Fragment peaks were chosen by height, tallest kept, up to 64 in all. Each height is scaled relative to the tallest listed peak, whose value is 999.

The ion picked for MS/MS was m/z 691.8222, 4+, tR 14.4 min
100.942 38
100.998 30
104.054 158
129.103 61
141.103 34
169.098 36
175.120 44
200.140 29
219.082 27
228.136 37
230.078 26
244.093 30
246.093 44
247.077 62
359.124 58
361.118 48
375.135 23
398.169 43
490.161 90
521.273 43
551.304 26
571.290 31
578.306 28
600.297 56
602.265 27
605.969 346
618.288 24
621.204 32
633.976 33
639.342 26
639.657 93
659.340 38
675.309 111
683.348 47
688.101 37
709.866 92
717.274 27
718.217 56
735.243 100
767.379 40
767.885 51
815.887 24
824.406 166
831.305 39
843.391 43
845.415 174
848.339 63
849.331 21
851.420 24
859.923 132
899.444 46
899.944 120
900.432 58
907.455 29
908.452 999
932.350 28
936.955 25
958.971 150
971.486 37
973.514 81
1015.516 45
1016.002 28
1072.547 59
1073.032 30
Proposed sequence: MDNEMNLTPANDTSEKKGIGGEQER (high, 99%)
Modified residues: none
Molecular formula: C110H182N34O45S2
Monoisotopic mass: 2763.2440 Da
Precursor error: +5.7 ppm
Organism: Acididesulfobacillus acetoxydans
Order not fixed by the main ion series: M1-D2, S14-E15, G18-I19, G21-E24
Identified fragments: 175.120 (y1+); 618.288 (y5+); 675.309 (y6+); 845.415 (y8+); 973.514 (y9+); 551.304 (y10++); 659.340 (y12++); 709.866 (y13++); 767.379 (y14++); 824.406 (y15++); 859.923 (y16++); 908.452 (y17++); 605.969 (y17+++); 958.971 (y18++); 639.657 (y18+++); 1015.516 (y19++); 1072.547 (y20++); 247.077 (b2+); 361.118 (b3+); 490.161 (b4+); 621.204 (b5+); 735.243 (b6+); 848.339 (b7+); 815.887 (y15-NH3++); 851.420 (y16-NH3++); 899.444 (y17-H2O++); 899.944 (y17-NH3++); 718.217 (b6-NH3+); 831.305 (b7-NH3+); 932.350 (b8-NH3+); 219.082 (a2+); 141.103 (internal PA-CO); 169.098 (internal PA); 200.140 (internal NL-CO); 228.136 (internal NL); 230.078 (internal DN); 244.093 (internal NE); 246.093 (internal MN); 359.124 (internal DNE); 375.135 (internal NEM); 398.169 (internal PAND); 104.054 (immonium M); 767.885 (y14++ iso1)

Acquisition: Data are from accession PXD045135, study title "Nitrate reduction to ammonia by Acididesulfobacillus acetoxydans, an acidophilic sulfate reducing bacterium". Species: Acididesulfobacillus acetoxydans. Conditions of this sample: strain: DSM 29876; material: cells; medium: anoxic basal medium with glycerol and yeast extract; time: mid-exponential phase; treatment: sulfate as electron acceptor (20 mM sulfate). Proteolysis: trypsin. Mass spectrometer Orbitrap Exploris 480, fragmentation HCD.